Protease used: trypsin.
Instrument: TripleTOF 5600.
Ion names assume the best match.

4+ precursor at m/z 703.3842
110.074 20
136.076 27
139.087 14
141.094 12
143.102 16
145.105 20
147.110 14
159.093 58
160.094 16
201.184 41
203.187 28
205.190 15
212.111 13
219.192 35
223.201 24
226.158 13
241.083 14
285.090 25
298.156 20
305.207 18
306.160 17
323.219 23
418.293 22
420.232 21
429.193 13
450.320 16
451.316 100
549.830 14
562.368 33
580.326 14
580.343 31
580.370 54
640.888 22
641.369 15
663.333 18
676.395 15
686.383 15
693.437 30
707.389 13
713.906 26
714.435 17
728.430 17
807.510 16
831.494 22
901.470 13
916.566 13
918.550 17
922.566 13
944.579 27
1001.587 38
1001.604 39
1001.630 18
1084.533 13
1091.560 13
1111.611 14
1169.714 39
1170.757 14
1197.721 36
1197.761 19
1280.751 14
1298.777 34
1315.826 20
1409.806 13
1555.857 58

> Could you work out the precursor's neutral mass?
2809.508 Da. Working: subtract the proton mass 1.00728 from the m/z, then multiply by 4.

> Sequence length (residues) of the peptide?
18 residues.

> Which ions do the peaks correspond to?
  451.316 y_1 +K[iTRAQ8plex]
  580.370 y_2 +E
  693.437 y_3 +L
  418.293 b_1 +[iTRAQ8plex]-L
  831.494 b_4 +REQ
  944.579 b_5 +I
  1001.604 b_6 +G
  549.830 b_7(2+) +P
  1197.721 b_8 +V
  1298.777 b_9 +T
  713.906 b_10(2+) +Q
  1555.857 b_11 +E
  1091.560 y_6-NH3
  1280.751 b_9-H2O
  640.888 b_9-H2O(2+)
  641.369 b_9-NH3(2+)
  1409.806 b_10-NH3
  159.093 imm(W)

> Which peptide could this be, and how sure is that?
[iTRAQ8plex]-LREQIGPVTQEFWDNLEK[iTRAQ8plex] (prob. 99%)

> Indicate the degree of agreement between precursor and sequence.
The calculated value is m/z 703.3879, and the resulting error is -5.2 ppm.

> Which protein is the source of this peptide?
Apolipoprotein A-I (APOA1, A0ABI7YH13), residues 133 to 150.

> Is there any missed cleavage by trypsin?
1 missed: after R2.